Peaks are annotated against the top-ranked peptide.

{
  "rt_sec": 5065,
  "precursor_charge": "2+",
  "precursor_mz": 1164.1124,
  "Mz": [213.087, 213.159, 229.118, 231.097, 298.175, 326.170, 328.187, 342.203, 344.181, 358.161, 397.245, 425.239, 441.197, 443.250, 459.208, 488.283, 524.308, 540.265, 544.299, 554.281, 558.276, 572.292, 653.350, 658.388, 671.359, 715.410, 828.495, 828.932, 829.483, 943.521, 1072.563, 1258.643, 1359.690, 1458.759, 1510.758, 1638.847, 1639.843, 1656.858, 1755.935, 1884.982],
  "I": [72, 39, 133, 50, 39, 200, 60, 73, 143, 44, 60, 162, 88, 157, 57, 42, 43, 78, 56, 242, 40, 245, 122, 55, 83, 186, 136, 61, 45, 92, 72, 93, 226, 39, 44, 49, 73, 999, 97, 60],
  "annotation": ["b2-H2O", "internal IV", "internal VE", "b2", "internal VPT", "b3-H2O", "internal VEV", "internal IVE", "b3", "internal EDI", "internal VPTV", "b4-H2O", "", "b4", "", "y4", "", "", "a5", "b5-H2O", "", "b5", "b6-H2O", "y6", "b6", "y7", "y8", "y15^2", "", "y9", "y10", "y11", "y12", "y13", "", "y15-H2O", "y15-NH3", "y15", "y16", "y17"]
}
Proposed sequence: ETIVEVPTVTWEDIGGLQNVK - 99%
Modifications: none
Chemical formula: C104H167N25O35
Calculated mass: 2326.2056 Da
Mass error: +2.0 ppm
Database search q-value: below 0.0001
Protein: vesicle-fusing ATPase (A0A7M7G6V3)
Protein positions: 464-484
Precursor neutral mass: 2326.210 Da
Order not fixed by the main ion series: E1-T2, P7-T8, G16-L17, Q18-K21

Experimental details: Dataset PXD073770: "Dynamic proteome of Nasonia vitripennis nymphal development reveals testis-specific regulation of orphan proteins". Organism(s): Nasonia vitripennis. The proteins underwent trypsin digestion. Recorded on Q Exactive HF.